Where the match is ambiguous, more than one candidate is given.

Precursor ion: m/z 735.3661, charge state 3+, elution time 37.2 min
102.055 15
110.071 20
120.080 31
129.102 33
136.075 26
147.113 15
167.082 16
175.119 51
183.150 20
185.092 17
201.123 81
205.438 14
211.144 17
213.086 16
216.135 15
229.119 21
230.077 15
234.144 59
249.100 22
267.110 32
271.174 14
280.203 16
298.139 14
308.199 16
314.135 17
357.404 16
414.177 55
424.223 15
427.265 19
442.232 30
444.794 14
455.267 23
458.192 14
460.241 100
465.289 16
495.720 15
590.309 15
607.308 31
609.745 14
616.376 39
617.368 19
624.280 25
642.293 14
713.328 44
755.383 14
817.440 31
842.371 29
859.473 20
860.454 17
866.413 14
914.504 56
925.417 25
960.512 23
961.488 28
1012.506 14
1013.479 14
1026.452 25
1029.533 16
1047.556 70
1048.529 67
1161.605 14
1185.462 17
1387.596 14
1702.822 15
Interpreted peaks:
175.119	y1
616.376	y5
859.473	y7
960.512	y8
1047.556	y9
267.110	b2
414.177	b3
642.293	b5
713.328	b6
842.371	b7
271.174	y2-NH3
1029.533	y9-H2O
249.100	b2-H2O
624.280	b5-H2O
925.417	b8-H2O
1026.452	b9-H2O
102.055	a1
110.071	immonium H
120.080	immonium F
Candidate sequences: {"EHFIDAETTLSTNETQVIR": "secure, 99%"}
Modified residues: none | Elemental formula: C94H150N26O35 | Monoisotopic mass: 2203.0757 Da | Error: +0.4 ppm | Share of listed intensity explained: 34% | Bond coverage: 10 of 18 | Residues the ladder does not order: E1-H2, I4-D5, T8-L10, N13-E14, T15-I18

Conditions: The sample: run type: standard. Spectra were acquired by HCD fragmentation. The sample consists of synthetic peptides.